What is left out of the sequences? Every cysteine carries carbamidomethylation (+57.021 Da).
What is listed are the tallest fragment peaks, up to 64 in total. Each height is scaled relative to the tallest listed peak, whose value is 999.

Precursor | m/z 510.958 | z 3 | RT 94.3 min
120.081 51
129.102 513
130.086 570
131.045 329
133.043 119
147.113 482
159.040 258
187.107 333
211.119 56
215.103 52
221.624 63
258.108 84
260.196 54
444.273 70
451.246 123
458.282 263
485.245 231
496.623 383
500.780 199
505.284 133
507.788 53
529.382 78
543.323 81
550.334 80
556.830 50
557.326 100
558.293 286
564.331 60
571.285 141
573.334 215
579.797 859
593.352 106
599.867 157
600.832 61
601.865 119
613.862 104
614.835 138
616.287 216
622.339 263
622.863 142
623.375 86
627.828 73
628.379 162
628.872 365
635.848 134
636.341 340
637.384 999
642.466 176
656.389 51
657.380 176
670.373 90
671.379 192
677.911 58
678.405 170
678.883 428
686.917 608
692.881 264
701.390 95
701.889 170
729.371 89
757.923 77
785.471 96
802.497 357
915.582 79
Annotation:
- 129.102: y(1)-H2O
- 130.086: y(1)-NH3
- 131.045: a(1)
- 133.043: imm. C(cam)
- 147.113: y(1)
- 159.040: b(1)
- 258.108: b(2)
- 260.196: y(2)
- 458.282: y(11)^3+
- 485.245: b(4)
- 505.284: p-NH3^3+
- 529.382: y(4)
- 571.285: b(9)-NH3^2+
- 579.797: b(9)^2+
- 593.352: y(9)-NH3^2+
- 601.865: y(9)^2+
- 616.287: b(5)
- 627.828: b(10)-NH3^2+
- 628.872: y(10)-NH3^2+
- 636.341: b(10)^2+
- 637.384: y(10)^2+
- 642.466: y(5)
- 678.405: y(11)-NH3^2+
- 686.917: y(11)^2+
- 692.881: b(11)^2+
- 729.371: b(6)
- 785.471: y(6)-NH3
- 802.497: y(6)
- 915.582: y(7)
Best candidate: [Carbamyl]-DVARMICLRIIK
Reliability: fairly high
Modified residues: carbamylation on the N-terminus | Molecular formula: C65H119N21O17S2 | Theoretical neutral mass: 1529.8534 Da | Intensity explained: 63% | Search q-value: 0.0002 | Protein match: Protein 4.1 homolog isoform X1 (LOC113494423, A0A7E5VJS5) | Protein's organism: Trichoplusia ni | Measured neutral mass: 1529.852 Da | Order not shown by the fragments: none

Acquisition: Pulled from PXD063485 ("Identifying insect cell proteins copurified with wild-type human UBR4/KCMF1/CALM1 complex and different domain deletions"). The sample was prepared from Trichoplusia ni. The sample: strain: High Five cells; material: purified recombinant human UBR4/KCMF1/CALM1 complex with copurified insect proteins; extract: HisTrap affinity and size-exclusion purification. Digestion was done with trypsin. Precursors were fragmented using HCD; instrument: Orbitrap Exploris 480.